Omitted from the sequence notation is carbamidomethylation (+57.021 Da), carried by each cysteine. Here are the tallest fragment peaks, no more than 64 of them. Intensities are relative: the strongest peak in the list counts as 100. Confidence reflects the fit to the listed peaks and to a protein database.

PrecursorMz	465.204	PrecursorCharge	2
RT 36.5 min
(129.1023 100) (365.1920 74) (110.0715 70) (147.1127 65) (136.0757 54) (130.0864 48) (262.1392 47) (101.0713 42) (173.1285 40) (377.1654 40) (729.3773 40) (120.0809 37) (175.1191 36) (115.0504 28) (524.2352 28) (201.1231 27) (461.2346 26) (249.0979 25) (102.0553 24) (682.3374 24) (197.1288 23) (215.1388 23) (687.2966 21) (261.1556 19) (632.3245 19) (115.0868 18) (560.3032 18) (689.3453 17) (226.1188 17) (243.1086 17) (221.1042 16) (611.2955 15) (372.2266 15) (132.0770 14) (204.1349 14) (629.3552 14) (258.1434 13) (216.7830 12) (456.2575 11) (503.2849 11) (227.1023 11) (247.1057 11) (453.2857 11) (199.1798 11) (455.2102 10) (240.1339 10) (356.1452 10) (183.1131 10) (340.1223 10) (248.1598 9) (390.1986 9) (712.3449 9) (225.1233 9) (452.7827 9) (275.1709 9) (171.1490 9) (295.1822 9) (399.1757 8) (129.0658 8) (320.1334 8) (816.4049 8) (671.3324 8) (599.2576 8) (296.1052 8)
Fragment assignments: 147.1127 is y1 +K; 262.1392 is y2 +D; 377.1654 is y3 +N(deam); 524.2352 is y4 +F; 687.2966 is y5 +Y; 115.0504 is b2 +GG; 243.1086 is b3 +Q; 129.1023 is y1-H2O; 130.0864 is y1-NH3; 399.1757 is y6-H2O(2+); 101.0713 is imm. Q; 120.0809 is imm. F; 136.0757 is imm. Y
Leading candidate: GGQYFN(deam)DK
Conf.: almost certain, 99%
Could also be: none close
Calculated monoisotopic mass: 928.3927 Da
Bonds covered: 6 of 7
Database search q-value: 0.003
Measured neutral mass: 928.393 Da
Order not fixed by the main ion series: none

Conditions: Species: Homo sapiens. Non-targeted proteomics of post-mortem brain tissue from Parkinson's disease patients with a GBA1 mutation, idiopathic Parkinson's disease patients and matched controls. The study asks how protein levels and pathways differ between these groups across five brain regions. Tissue lysed in 5% SDS, S-Trap digestion with trypsin, nanoUPLC C18 (T3 HSS) 150 min gradient, Q Exactive HFX, data-dependent acquisition Top20. Sample conditions: material: brain tissue; clinical group: idiopathic Parkinson's disease. The protease used was trypsin. The fragmentation method was HCD.